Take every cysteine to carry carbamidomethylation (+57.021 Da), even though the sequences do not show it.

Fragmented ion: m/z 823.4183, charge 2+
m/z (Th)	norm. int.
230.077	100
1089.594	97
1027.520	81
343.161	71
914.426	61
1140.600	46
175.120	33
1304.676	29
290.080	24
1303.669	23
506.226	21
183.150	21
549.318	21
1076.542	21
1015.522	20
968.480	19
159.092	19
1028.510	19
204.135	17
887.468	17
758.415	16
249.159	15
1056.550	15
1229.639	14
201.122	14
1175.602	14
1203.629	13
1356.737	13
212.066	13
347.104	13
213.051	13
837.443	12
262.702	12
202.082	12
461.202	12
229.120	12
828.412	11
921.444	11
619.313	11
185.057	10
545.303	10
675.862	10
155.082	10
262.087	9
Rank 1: DNLYILSYDNFLR
Estimated confidence: 99%
Modified residues: none
Molecular formula: C76H112N18O23
Explained intensity: 52%
Interpreted peaks:
| m/z | ion |
|---|---|
| 175.12 | y1 |
| 549.32 | y4 |
| 914.43 | y7 |
| 1027.52 | y8 |
| 1140.60 | y9 |
| 1303.67 | y10 |
| 230.08 | b2 |
| 343.16 | b3 |
| 506.23 | b4 |
| 619.31 | b5 |
| 212.07 | b2-H2O |
| 213.05 | b2-NH3 |
| 202.08 | a2 |
| 201.12 | internal-LS |
| 1304.68 | y10 iso1 |

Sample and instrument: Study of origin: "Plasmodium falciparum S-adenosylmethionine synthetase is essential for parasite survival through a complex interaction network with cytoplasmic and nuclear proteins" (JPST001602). Proteins were subjected to digestion with trypsin. Fragmentation by HCD.